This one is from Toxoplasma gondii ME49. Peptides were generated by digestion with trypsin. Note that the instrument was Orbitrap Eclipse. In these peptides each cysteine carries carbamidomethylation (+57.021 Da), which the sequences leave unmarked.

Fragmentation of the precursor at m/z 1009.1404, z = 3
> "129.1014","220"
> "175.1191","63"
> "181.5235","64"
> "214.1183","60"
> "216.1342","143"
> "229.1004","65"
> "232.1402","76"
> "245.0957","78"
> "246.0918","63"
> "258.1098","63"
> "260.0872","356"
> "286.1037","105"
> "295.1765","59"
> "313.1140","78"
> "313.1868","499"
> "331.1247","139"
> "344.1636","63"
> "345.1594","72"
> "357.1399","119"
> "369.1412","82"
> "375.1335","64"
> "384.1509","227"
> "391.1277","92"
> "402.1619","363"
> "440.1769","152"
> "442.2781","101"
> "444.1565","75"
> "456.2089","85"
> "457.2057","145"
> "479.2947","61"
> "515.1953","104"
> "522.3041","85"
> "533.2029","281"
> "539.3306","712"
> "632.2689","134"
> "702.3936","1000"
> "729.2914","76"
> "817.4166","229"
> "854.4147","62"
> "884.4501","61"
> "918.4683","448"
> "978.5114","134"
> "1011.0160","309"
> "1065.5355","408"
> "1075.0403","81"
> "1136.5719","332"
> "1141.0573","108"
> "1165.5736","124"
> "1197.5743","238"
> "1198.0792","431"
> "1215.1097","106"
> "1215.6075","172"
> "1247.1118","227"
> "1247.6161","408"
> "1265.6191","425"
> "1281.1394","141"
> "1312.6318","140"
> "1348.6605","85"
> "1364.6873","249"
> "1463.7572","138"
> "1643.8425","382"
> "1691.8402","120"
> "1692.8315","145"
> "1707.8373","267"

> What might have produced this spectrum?
SGDAAMVNMEPSKPM[Oxidation]VVEAFTDYPPLGR
Confidence: probable
Other possibilities: SGDAAMVNM[Oxidation]EPSKPMVVEAFTDYPPLGR, unlikely

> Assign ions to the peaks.
175.1191 [y1], 232.1402 [y2], 442.2781 [y4], 539.3306 [y5], 702.3936 [y6], 817.4166 [y7], 918.4683 [y8], 1065.5355 [y9], 1136.5719 [y10], 1265.6191 [y11], 1364.6873 [y12], 1463.7572 [y13], 1707.8373 [y15], 854.4147 [y15++], 1075.0403 [y19++], 1197.5743 [y21++], 1247.1118 [y22++], 1312.6318 [y23++], 260.0872 [b3], 331.1247 [b4], 402.1619 [b5], 533.2029 [b6], 632.2689 [b7], 522.3041 [y5-NH3], 1247.6161 [y11-H2O], 1643.8425 [y15-CH4SO], 1165.5736 [y21-CH4SO++], 1215.1097 [y22-CH4SO++], 313.1140 [b4-H2O], 384.1509 [b5-H2O], 515.1953 [b6-H2O], 729.2914 [b8-NH3], 214.1183 [internal-VN], 216.1342 [internal-SK], 245.0957 [internal-PM[Oxidation]], 246.0918 [internal-NM], 258.1098 [internal-DAA], 295.1765 [internal-PSK-H2O], 313.1868 [internal-PSK], 344.1636 [internal-PM[Oxidation]V], 345.1594 [internal-MVN], 375.1335 [internal-NME], 1198.0792 [y21++ isotope], 1215.6075 [y22-CH4SO++ isotope]

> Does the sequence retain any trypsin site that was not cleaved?
Missed cleavages: none.

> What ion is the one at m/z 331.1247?
You are looking at b4 at m/z 331.1247, which corresponds to the first 4 residues (SGDA), charge 1+.

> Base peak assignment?
m/z 702.3936 = y6; the last 6 residues (YPPLGR), charge 1+.

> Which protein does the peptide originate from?
Elongation factor 1-alpha (TGME49_286420, A0A125YKL3), residues 382 to 409.